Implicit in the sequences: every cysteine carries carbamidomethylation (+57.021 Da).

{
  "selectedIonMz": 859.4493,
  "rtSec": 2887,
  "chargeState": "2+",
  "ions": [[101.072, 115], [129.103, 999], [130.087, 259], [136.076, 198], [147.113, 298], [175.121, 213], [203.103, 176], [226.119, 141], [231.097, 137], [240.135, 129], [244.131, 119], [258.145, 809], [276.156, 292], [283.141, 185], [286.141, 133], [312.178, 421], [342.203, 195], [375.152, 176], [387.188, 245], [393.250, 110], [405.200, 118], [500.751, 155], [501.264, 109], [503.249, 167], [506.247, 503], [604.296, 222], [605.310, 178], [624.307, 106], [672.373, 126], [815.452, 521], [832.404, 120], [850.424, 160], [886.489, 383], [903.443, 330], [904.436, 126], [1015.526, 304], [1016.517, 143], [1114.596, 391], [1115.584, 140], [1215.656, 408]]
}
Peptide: TTGDKTVEAPLVTEEK
Match probability: 0.99
Modifications: none | Molecular formula: C73H124N18O29 | Calculated mass: 1716.8782 Da | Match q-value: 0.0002 | Protein's organism: Homo sapiens
Marked peaks: 129.10 (y1-H2O); 130.09 (y1-NH3); 147.11 (y1); 203.10 (b2); 231.10 (internal TE); 244.13 (internal DK); 258.15 (y2-H2O); 276.16 (y2); 375.15 (b4); 387.19 (y3-H2O); 405.20 (y3); 500.75 (b10²⁺); 503.25 (b5); 506.25 (y4); 604.30 (b6); 605.31 (y5); 672.37 (y12²⁺); 815.45 (y7); 832.40 (b8); 886.49 (y8); 903.44 (b9); 1015.53 (y9); 1114.60 (y10); 1215.66 (y11)

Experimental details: Species in the dataset: Escherichia coli and Homo sapiens. Cleavage enzyme: trypsin. Acquired with HCD fragmentation.